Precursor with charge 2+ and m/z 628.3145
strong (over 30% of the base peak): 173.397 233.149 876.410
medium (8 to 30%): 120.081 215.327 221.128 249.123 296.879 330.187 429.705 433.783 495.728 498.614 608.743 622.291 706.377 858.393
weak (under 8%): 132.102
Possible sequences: {"FTVDSPTQFTL": "99%"}
Mods: none
Formula: C58H86N12O19
Calculated monoisotopic mass: 1254.6132 Da
Matched intensity: 47%
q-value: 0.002
Protein match: Bacterial extracellular solute-binding protein (FEAC_02050, A0A0D8FX36)
Taxon: Ferrimicrobium acidiphilum
Precursor neutral mass: 1254.614 Da
Stretches of unproven order: F1-T2, V3-S5, P6-Q8
Peak annotations: y1 = 132.102, y2 = 233.149, y6 = 706.377, b2 = 249.123, b8 = 876.410, b8-H2O = 858.393, a2 = 221.128, immonium F = 120.081

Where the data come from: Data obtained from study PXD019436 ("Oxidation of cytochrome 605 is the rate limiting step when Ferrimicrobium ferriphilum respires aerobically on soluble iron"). Species of origin: Ferrimicrobium acidiphilum DSM 19497. Recorded for this sample: run type: fraction series; strain: DSM 19497; material: cells; fraction: basic reverse phase fraction 10. Peptides were generated by digestion with trypsin. For these measurements the instrument was Orbitrap Fusion and fragmentation was done by HCD.